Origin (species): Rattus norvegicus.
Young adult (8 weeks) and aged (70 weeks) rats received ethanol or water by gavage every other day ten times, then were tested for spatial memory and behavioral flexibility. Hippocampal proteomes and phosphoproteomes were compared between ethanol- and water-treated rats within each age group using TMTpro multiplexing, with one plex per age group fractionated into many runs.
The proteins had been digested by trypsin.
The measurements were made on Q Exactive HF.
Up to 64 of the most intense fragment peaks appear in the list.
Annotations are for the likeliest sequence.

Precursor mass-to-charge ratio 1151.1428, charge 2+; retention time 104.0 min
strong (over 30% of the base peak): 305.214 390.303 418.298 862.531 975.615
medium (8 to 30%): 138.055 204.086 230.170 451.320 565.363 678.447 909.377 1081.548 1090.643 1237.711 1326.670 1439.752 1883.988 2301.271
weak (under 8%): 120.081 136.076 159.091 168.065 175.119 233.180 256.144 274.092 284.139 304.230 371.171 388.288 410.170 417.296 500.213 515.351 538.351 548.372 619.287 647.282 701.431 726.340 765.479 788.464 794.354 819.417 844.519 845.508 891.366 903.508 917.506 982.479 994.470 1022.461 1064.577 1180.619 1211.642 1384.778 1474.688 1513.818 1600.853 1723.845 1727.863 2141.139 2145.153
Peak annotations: 451.320 = y1 +K(tmtpro) | 565.363 = y2 +N | 678.447 = y3 +L | 765.479 = y4 +S | 862.531 = y5 +P | 975.615 = y6 +L | 1090.643 = y7 +D | 1237.711 = y8 +F | 1384.778 = y9 +F | 1513.818 = y10 +E | 1600.853 = y11 +S | 1883.988 = y13 +PW | 418.298 = b1 +(tmtpro)-I | 515.351 = b2 +P | 701.431 = b3 +W | 788.464 = b4 +S | 917.506 = b5 +E | 1064.577 = b6 +F | 1211.642 = b7 +F | 1326.670 = b8 +D | 1439.752 = b9 +L | 844.519 = y5-18 | 845.508 = y5-17 | 390.303 = a1 | 2301.271 = precursor | 256.144 = PW-28 internal | 284.139 = PW internal | 371.171 = PWS internal | 410.170 = FFD internal | 500.213 = PWSE internal | 647.282 = PWSEF internal | 794.354 = PWSEFF internal | 120.081 = F immonium | 159.091 = W immonium | 305.214 = whole tag
Candidate: (tmtpro)-IPWSEFFDLPSLNK(tmtpro)
ID confidence: confident, 99%
Mods: a TMTpro tag on the N-terminus and a TMTpro tag on K14 | Calculated monoisotopic mass: 2300.2702 Da | Precursor mass error: +0.4 ppm | Intensity explained: 76% | Bond coverage: 13 of 13 | Neutral mass: 2300.271 Da